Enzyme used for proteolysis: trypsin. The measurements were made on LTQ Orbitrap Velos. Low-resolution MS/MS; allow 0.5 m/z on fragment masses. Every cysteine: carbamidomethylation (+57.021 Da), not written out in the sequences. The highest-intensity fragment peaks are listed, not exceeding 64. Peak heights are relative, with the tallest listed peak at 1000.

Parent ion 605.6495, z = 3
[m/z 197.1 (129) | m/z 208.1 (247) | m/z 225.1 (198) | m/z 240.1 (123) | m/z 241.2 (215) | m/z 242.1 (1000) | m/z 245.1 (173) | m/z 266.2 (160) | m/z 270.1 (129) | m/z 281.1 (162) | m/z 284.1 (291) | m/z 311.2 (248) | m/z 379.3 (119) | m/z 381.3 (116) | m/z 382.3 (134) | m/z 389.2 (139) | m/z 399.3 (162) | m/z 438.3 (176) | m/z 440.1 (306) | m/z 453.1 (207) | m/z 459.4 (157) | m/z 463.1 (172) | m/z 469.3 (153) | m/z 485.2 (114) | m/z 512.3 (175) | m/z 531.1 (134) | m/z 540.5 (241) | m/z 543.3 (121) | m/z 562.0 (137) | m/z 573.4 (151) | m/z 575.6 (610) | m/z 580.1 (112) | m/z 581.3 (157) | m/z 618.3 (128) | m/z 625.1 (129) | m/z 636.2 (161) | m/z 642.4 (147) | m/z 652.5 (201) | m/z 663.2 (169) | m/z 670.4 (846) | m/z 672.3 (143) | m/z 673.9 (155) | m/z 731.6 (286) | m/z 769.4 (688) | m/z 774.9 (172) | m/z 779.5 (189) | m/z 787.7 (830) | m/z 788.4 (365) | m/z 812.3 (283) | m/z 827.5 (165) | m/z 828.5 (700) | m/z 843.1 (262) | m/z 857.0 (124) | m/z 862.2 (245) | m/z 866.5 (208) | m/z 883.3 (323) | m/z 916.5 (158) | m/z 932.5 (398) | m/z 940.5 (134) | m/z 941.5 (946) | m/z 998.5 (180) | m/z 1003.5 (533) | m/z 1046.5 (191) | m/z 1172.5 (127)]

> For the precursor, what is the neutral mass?
A neutral mass of 1813.927 Da follows from (m/z − 1.00728) × 3.

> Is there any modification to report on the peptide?
Modifications to report: none.

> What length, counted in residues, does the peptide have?
16 amino acid residues.

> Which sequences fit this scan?
LQNLDEVAYVASIDHK (firm, 99%)

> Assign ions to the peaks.
b2-NH3 225.1; b2 242.1; y2-H2O 266.2; y2 284.1; y3 399.3; b4 469.3; y4 512.3; b10(2+) 573.4; y5-H2O 581.3; b12(2+) 652.5; y6 670.4; y12(2+) 673.9; y7 769.4; y14(2+) 787.7; b7 812.3; b8 883.3; y8 932.5; y9 1003.5; b9 1046.5

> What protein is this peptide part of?
Cilia- and flagella-associated protein 251 (CGC21_8875, A0A504X6V4), residues 188 to 203 (shared; other genes: 2).

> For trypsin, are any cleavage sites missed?
Zero.